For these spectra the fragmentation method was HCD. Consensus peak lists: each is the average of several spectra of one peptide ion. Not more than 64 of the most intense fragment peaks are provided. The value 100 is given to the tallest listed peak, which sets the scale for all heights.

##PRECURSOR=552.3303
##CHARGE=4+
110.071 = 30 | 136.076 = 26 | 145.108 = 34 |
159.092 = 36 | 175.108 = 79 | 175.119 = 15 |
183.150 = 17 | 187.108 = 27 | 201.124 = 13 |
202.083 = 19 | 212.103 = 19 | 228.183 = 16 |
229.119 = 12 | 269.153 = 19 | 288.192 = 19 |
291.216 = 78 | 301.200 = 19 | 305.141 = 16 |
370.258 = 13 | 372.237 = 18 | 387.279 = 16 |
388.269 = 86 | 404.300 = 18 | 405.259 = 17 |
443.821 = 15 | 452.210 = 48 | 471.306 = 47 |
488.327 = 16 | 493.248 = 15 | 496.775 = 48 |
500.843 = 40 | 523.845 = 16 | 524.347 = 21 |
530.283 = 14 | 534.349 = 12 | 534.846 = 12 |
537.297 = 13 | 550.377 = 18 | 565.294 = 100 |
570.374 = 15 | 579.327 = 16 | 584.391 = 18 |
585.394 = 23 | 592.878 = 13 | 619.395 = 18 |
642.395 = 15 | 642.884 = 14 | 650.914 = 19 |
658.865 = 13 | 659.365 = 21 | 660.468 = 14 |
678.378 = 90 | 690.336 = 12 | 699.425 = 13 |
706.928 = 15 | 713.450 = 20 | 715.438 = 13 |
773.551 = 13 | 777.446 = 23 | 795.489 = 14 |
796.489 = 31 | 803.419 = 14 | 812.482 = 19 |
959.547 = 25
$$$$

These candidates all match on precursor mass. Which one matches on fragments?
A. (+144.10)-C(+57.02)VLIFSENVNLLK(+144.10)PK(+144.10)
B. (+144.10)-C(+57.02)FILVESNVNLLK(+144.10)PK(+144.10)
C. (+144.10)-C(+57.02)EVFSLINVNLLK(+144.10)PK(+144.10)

Choice B ((+144.10)-C(+57.02)FILVESNVNLLK(+144.10)PK(+144.10)). The matched b and y ions number 12 for A, 15 for B and 10 for C.

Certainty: 0.99
Assigned peaks: 145.108 is tag ion, 201.124 is int. VE-CO, 202.083 is int. SN, 229.119 is int. VE, 291.216 is y1, 305.141 is b1, 370.258 is y2-H2O, 387.279 is y4(2+), 388.269 is y2, 443.821 is y5(2+), 452.210 is b2, 500.843 is y6(2+), 537.297 is a3, 550.377 is y7(2+), 565.294 is b3, 642.395 is y9-NH3(2+), 650.914 is y9(2+), 660.468 is y3, 678.378 is b4, 706.928 is y10-NH3(2+), 715.438 is y10(2+), 773.551 is y4, 777.446 is b5